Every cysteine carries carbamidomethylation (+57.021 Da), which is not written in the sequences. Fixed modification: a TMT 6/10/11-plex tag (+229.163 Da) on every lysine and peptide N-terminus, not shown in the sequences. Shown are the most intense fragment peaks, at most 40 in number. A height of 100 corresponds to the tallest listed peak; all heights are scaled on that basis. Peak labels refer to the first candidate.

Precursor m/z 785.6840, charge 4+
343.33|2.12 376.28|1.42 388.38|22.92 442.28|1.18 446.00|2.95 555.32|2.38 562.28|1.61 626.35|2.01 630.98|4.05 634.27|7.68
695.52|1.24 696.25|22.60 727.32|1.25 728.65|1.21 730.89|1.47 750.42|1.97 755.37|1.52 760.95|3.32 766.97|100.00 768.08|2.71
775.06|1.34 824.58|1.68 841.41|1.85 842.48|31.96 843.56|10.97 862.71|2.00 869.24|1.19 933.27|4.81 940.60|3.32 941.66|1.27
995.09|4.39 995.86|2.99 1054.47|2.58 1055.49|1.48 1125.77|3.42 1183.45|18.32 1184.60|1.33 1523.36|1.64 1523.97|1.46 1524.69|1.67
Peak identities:
343.33	b1+
388.38	y4++
446.00	y5++
555.32	b3+
626.35	b4+
630.98	y8++
634.27	y14+++
696.25	y16+++
766.97	y18+++
842.48	b6+
843.56	b6+ iso1
933.27	y23+++
940.60	b16++
1054.47	b8+
1055.49	b8+ iso1
1183.45	b20++
Interpretation: IVLATDPDADRLAVAELQEN[Deamidated]GRWK (prob. 98%)
Formula: C133[13C]8H229N35[15N]2O43 | Theoretical neutral mass: 3138.7079 Da | Bond coverage: 9 of 23 | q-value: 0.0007 | Neutral mass: 3138.707 Da

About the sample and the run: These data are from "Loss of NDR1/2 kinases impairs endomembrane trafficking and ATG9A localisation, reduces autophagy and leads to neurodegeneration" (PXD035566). The analysed material came from Mus musculus. Sample conditions: strain: C57BL/6J background; material: hippocampus; time: postnatal day 20; extract: total proteome (phospho-enrichment flow-through), high-pH reversed-phase fraction; tmt mix: 5 control and 5 Ndr1/2 double knockout hippocampi; fraction: high-pH fraction 4. Proteins were cut into peptides with trypsin. The spectra come from Orbitrap Eclipse, and fragmentation was by CID. Fragment m/z values are accurate only to about 0.5.